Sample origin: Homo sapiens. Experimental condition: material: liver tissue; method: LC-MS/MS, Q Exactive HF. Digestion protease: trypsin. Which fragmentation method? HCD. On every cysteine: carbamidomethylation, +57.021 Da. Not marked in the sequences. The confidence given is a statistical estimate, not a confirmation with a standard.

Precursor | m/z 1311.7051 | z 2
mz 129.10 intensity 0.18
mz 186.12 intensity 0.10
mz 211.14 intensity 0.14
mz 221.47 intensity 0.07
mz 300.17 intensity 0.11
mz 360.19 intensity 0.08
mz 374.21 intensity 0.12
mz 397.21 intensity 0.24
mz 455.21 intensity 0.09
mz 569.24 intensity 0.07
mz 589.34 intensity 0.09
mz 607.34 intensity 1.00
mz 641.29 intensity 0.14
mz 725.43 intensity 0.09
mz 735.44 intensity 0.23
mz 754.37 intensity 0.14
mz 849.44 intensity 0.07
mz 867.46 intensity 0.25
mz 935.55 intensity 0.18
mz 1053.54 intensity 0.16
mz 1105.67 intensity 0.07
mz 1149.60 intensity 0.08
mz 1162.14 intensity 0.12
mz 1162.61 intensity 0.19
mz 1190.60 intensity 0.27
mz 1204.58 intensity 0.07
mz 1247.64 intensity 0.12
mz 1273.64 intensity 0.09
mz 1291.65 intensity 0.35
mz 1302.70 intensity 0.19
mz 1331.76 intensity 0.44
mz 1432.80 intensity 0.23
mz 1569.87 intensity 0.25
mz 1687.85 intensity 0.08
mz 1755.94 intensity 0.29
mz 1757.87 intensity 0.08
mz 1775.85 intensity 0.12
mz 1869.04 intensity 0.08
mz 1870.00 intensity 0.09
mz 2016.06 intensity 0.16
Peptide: GKNPEDLIWHTPEGISIKPLYSK
ID confidence: 0.99
Alternatives: none in contention
Mods: none | Precursor error: +3.9 ppm | From protein: Methylmalonyl-CoA mutase, mitochondrial (MMUT, P22033) | Residues: 53-75 | Taxon: Homo sapiens | Neutral mass: 2621.396 Da
Fragment ions: y5 607.34, y12 1331.76, b11 1291.65, y15 1755.94, b10 1190.60, y14 1569.87, b8 867.46, y3 397.21, y13 1432.80, y6 735.44, precursor-H2O 2+ 1302.70, y1-H2O 129.10, y8 935.55, b18 2016.06, b9 1053.54, b7 754.37, b6 641.29, int PL 211.14, int PLY 374.21, b3 300.17, b2 186.12, b11-H2O 1273.64, y5-H2O 589.34, int PEDL 455.21, y16 1869.04, b15 1687.85, y10 1105.67, b8-H2O 849.44